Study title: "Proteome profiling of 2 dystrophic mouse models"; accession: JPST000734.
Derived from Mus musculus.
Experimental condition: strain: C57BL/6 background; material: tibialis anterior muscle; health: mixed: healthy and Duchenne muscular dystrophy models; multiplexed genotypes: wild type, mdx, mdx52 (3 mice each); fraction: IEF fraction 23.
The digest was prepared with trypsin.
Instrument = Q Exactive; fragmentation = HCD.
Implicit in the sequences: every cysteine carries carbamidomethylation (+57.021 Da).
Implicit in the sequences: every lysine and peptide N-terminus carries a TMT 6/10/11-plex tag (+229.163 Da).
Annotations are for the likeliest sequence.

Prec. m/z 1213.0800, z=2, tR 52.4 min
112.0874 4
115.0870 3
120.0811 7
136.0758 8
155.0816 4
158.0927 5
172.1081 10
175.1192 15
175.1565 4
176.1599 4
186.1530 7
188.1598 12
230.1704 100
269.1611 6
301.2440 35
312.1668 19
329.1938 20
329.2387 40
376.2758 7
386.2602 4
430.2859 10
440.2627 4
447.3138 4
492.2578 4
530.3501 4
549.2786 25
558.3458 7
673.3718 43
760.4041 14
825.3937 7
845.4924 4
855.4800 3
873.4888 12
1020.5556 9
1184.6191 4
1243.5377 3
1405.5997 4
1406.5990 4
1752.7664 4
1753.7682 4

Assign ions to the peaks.
immonium R-NH3 112.0874, immonium F 120.0811, immonium Y 136.0758, int(PG) 155.0816, y(1)-NH3+ 158.0927, y(1)+ 175.1192, cleaved tag 230.1704, a(1)+ 301.2440, y(3)-NH3+ 312.1668, y(3)+ 329.1938, b(1)+ 329.2387, b(2)+ 430.2859, y(4)+ 492.2578, a(3)+ 530.3501, y(5)+ 549.2786, b(3)+ 558.3458, b(4)+ 673.3718, b(5)+ 760.4041, y(7)+ 825.3937, a(6)+ 845.4924, b(6)-H2O+ 855.4800, b(6)+ 873.4888, b(7)+ 1020.5556, y(12)+ 1405.5997, y(12)+ iso1 1406.5990

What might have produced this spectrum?
VTQDSLFYSSNEFEGYPGR
Probability: 0.99
Other contenders: none close

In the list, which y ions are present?
y1, y3, y4, y5, y7 and y12.

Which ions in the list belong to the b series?
b1, b2, b3, b4, b5, b6 and b7.